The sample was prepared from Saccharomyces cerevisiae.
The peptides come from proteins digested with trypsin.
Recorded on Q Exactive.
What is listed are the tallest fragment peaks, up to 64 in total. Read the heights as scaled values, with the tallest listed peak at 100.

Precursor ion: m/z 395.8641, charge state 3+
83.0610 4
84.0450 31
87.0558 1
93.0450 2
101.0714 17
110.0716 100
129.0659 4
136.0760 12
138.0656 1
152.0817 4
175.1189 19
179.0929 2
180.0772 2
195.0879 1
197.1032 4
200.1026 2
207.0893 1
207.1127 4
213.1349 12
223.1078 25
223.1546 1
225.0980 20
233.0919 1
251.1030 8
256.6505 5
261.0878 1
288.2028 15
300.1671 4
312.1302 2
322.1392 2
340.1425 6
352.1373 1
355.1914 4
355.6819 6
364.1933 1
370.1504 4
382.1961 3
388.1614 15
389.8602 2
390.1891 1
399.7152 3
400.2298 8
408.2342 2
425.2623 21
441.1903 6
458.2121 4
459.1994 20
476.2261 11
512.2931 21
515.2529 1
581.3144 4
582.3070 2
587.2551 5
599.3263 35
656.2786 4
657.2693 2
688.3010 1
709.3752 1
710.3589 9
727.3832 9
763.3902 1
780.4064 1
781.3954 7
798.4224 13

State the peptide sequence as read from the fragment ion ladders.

The neutral mass of the precursor (m/z 395.8641, 3+) is 1184.570 Da.

Take water plus a proton (19.018) as the start and read the y series from the C-terminus:
y1 175.1189: +156.1011 = R
y2 288.2028: +113.0839 = L/I
y3 425.2623: +137.0595 = H
y4 512.2931: +87.0308 = S
y5 599.3263: +87.0332 = S
y6 727.3832: +128.0569 = Q
y7 798.4224: +71.0392 = A
Going from the last y ion to the whole peptide (MH+): 387.16 = an unresolved gap

b fragments, read from the N-terminus, starting with one proton (1.007):
b2 225.0980: +224.0907 = a gap (could be H + S, in either order)
b3 388.1614: +163.0634 = Y
b4 459.1994: +71.0380 = A
b5 587.2551: +128.0557 = Q

Partial sequence: <224.0907>YAQSSHLR. I and L are not distinguished.

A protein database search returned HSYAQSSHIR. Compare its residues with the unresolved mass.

Gap 224.0907 -> HS (224.091)
Whole peptide: calculated 1184.569 Da, measured 1184.570.

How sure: high, 99%
Interpreted peaks: 175.1189 y1; 288.2028 y2; 425.2623 y3; 213.1349 y3++; 512.2931 y4; 256.6505 y4++; 599.3263 y5; 300.1671 y5++; 727.3832 y6; 364.1933 y6++; 798.4224 y7; 399.7152 y7++; 225.0980 b2; 388.1614 b3; 459.1994 b4; 587.2551 b5; 408.2342 y3-NH3; 581.3144 y5-H2O; 709.3752 y6-H2O; 710.3589 y6-NH3; 355.1914 y6-H2O++; 355.6819 y6-NH3++; 780.4064 y7-H2O; 781.3954 y7-NH3; 207.0893 b2-H2O; 370.1504 b3-H2O; 441.1903 b4-H2O; 656.2786 b6-H2O; 197.1032 a2; 389.8602 parent-H2O+++; 390.1891 parent-NH3+++; 200.1026 internal-AQ; 223.1078 internal-SY-CO; 233.0919 internal-SY-H2O; 251.1030 internal-SY; 312.1302 internal-SSH; 322.1392 internal-SYA; 84.0450 imm(Q-NH3); 101.0714 imm(Q); 110.0716 imm(H); 136.0760 imm(Y)